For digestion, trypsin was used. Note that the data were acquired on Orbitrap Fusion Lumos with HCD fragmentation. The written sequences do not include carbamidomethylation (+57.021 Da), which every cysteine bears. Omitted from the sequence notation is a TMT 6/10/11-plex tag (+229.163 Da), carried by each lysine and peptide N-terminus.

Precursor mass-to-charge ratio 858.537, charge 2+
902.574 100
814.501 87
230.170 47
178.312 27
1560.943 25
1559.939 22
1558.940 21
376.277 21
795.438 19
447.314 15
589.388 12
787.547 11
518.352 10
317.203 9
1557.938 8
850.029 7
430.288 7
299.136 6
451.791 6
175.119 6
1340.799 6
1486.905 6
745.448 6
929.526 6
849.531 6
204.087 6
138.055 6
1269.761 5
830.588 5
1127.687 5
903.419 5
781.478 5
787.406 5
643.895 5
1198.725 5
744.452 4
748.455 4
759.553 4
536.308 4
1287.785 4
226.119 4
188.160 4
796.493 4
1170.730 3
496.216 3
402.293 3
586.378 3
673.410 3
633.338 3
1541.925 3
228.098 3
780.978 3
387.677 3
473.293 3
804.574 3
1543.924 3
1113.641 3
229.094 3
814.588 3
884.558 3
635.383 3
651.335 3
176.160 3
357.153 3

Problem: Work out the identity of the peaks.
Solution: 902.574 [b4], 814.501 [y6], 230.170 [cleaved tag], 376.277 [y1], 447.314 [y2], 589.388 [y4], 787.547 [b3], 518.352 [y3], 317.203 [b1], 850.029 [precursor-NH3++], 430.288 [b2], 1340.799 [b9], 929.526 [y7], 849.531 [precursor-H2O++], 1269.761 [b8], 1127.687 [b6], 643.895 [y8++], 1198.725 [b7], 759.553 [a3], 226.119 [int(PQ)], 1170.730 [a7], 402.293 [a2], 586.378 [int(IKD)], 473.293 [int(KD)], 884.558 [b4-H2O], 635.383 [b8++]

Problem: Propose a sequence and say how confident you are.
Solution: SIKDPQAAAK (confidence 99%)

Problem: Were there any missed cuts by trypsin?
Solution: Cleavage did not occur after K3; the total is 1.